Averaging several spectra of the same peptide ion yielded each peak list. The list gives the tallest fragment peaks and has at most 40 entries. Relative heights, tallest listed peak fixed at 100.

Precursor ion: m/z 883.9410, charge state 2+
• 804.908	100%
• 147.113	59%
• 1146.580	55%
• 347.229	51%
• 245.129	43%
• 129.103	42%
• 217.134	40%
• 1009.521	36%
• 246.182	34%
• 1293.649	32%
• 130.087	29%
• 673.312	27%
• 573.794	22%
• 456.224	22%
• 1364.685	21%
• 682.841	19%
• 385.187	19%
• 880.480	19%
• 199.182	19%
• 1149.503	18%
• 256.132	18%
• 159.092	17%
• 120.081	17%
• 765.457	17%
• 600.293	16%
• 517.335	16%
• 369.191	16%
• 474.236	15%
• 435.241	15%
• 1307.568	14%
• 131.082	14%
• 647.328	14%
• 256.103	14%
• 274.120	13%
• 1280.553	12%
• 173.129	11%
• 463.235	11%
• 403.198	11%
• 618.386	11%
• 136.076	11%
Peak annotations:
Imm-F	120.081
y1-H2O	129.103
y1-NH3	130.087
a2	131.082
y1	147.113
PF-CO internal	217.134
PF internal	245.129
y2	246.182
b3	256.132
y3	347.229
b4-H2O	385.187
b4	403.198
b5-H2O	456.224
PFAF internal	463.235
b5	474.236
y5	517.335
y10²⁺	573.794
PFAFH internal	600.293
y6	618.386
y11²⁺	647.328
y12²⁺	682.841
y7	765.457
y14²⁺	804.908
y8	880.480
y9	1009.521
y10	1146.580
b10	1149.503
y11	1293.649
b12	1307.568
y12	1364.685
Peptide matches:
* SAPFAFHEDFTGITVK 0.99
Order taken from the database: S1-A2

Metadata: The sample was taken from Escherichia coli. The experiment used HCD for fragmentation.